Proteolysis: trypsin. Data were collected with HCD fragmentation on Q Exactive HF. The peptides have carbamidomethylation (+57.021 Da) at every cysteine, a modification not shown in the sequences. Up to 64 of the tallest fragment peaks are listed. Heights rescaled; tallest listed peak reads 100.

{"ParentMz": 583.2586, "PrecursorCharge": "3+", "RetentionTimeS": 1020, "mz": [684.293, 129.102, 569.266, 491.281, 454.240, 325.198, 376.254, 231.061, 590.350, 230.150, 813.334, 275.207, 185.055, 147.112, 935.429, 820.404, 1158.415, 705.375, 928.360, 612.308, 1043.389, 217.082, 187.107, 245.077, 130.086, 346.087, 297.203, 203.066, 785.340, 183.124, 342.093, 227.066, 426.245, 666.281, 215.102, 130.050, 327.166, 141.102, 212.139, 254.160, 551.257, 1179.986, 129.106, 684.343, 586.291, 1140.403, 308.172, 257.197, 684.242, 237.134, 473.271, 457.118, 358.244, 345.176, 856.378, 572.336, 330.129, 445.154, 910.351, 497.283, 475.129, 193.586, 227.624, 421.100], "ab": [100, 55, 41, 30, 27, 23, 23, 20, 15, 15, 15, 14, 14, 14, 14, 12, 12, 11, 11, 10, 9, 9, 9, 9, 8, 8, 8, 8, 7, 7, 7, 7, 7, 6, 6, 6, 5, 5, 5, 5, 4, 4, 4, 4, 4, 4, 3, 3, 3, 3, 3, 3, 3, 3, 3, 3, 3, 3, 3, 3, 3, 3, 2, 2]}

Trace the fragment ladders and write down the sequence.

Precursor m/z = 583.2586, charge = 3+, neutral mass = 1746.754 Da.

y series from the C-terminal end, starting value H2O + H+ (19.018):
y1 147.112: +128.094 = K
y2 275.207: +128.095 = K
y3 376.254: +101.047 = T
y4 491.281: +115.027 = D
y5 590.350: +99.069 = V
y6 705.375: +115.025 = D
y7 820.404: +115.029 = D
y8 935.429: +115.025 = D
Whole peptide (MH+) minus the last y ion: 812.33 = an unread stretch

b series read N-terminus first; origin at a proton (1.007):
b1 183.124: +182.117 = R with the terminal +26.02
b2 254.160: +71.036 = A
b3 325.198: +71.038 = A
b4 454.240: +129.042 = E
b5 569.266: +115.026 = D
b6 684.293: +115.027 = D
b7 813.334: +129.041 = E
b8 928.360: +115.026 = D
b9 1043.389: +115.029 = D
b10 1158.415: +115.026 = D

The match is (+26)-RAAEDDEDDDVDTKK (calculated mass 1746.754 Da).

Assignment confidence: probable
Fragment ions:
m/z 129.10: y1-H2O
m/z 130.09: y1-NH3
m/z 147.11: y1
m/z 183.12: b1
m/z 187.11: internal DV-CO
m/z 203.07: internal DD-CO
m/z 212.14: internal TK-H2O
m/z 215.10: internal DV
m/z 217.08: internal DT
m/z 227.07: internal ED-H2O
m/z 227.62: b4++
m/z 230.15: internal TK
m/z 231.06: internal DD
m/z 237.13: b2-NH3
m/z 245.08: internal ED
m/z 254.16: b2
m/z 257.20: y2-H2O
m/z 275.21: y2
m/z 297.20: a3
m/z 308.17: b3-NH3
m/z 325.20: b3
m/z 327.17: internal DTK-H2O
m/z 330.13: internal DDV
m/z 345.18: internal DTK
m/z 346.09: internal DDD
m/z 358.24: y3-H2O
m/z 376.25: y3
m/z 426.25: a4
m/z 445.15: internal DDDV
m/z 454.24: b4
m/z 473.27: y4-H2O
m/z 475.13: internal DDED
m/z 491.28: y4
m/z 551.26: b5-H2O
m/z 569.27: b5
m/z 572.34: y5-H2O
m/z 590.35: y5
m/z 666.28: b6-H2O
m/z 684.29: b6
m/z 705.38: y6
m/z 785.34: a7
m/z 813.33: b7
m/z 820.40: y7
m/z 910.35: b8-H2O
m/z 928.36: b8
m/z 935.43: y8
m/z 1043.39: b9
m/z 1140.40: b10-H2O
m/z 1158.42: b10